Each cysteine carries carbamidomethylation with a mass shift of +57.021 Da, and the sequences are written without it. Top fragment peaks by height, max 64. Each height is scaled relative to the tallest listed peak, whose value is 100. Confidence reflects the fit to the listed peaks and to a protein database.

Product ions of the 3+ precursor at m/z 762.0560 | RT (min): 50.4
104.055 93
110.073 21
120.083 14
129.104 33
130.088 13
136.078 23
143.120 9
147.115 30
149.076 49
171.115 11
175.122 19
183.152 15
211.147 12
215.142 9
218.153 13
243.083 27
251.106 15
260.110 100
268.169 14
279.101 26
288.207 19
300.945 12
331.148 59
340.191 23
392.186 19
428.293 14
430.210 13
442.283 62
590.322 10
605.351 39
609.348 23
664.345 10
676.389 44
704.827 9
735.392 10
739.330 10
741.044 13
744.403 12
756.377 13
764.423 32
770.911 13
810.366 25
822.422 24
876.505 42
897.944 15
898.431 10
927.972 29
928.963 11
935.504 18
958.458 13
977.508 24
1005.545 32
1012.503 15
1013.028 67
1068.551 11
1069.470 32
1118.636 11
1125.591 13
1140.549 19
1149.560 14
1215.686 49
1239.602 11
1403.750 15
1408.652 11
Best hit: MQAVANEHGMPLEISAYPVAR (firm)
Chemical formula: C99H158N28O30S2
Explained intensity: 61%
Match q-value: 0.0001
From protein: PTS sugar transporter subunit IIB (RAK27_09575, A0AAW9JTL8)
Protein positions: 23-43
Organism: Carnobacterium maltaromaticum
Residues the ladder does not order: M1-Q2, A5-E7, G9-M10, I14-S15, P18-A20
Matched peaks:
- 175.122: y1
- 442.283: y4
- 605.351: y5
- 676.389: y6
- 876.505: y8
- 1005.545: y9
- 1118.636: y10
- 1215.686: y11
- 1403.750: y13
- 770.911: y14++
- 927.972: y17++
- 977.508: y18++
- 1013.028: y19++
- 260.110: b2
- 331.148: b3
- 1069.470: b10
- 1408.652: b13
- 704.827: b13++
- 1068.551: y20-NH3++
- 243.083: b2-NH3
- 756.377: p-NH3+++
- 143.120: internal AV-CO
- 171.115: internal AV
- 183.152: internal PL-CO
- 211.147: internal PL
- 268.169: internal PVA
- 340.191: internal PLE
- 104.055: imm(M)
- 110.073: imm(H)
- 136.078: imm(Y)

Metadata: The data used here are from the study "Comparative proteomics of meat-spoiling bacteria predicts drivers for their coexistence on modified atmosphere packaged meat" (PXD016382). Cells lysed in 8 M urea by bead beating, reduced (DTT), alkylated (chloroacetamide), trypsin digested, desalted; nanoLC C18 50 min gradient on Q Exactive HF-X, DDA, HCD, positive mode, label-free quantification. The sample: material: bacterial cells; medium: meat simulation medium; time: exponential growth phase. Proteolytic enzyme: trypsin. These are HCD spectra acquired on Q Exactive HF-X.